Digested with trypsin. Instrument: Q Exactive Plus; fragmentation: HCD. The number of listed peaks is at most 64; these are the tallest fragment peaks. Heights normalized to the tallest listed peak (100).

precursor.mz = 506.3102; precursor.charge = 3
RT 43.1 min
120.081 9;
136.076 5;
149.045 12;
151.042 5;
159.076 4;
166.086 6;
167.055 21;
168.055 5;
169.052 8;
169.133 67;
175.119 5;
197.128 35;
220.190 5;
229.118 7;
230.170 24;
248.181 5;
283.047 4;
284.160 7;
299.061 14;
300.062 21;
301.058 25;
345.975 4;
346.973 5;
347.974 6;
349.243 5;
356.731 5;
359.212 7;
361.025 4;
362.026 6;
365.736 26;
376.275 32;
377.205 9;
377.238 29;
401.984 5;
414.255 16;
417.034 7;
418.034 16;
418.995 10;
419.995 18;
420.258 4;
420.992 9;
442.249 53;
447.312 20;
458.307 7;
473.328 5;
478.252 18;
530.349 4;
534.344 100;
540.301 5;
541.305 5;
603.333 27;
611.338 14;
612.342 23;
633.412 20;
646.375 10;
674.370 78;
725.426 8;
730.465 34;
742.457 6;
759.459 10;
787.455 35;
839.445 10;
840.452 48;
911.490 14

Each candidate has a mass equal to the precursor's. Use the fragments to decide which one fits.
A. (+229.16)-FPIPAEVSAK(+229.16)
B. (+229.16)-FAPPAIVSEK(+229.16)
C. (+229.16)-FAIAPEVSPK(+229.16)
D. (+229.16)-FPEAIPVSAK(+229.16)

D fits best.

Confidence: 99%
Peak annotations: 534.34 y3 | 674.37 b4 | 787.46 b5 | 730.47 y5 | 376.28 y1 | 377.24 b1 | 603.33 b3 | 365.74 y5++ | 230.17 intact tag | 447.31 y2 | 633.41 y4 | 759.46 a5 | 646.38 a4 | 120.08 immonium F | 284.16 internal-PVS | 356.73 y5-H2O++ | 349.24 a1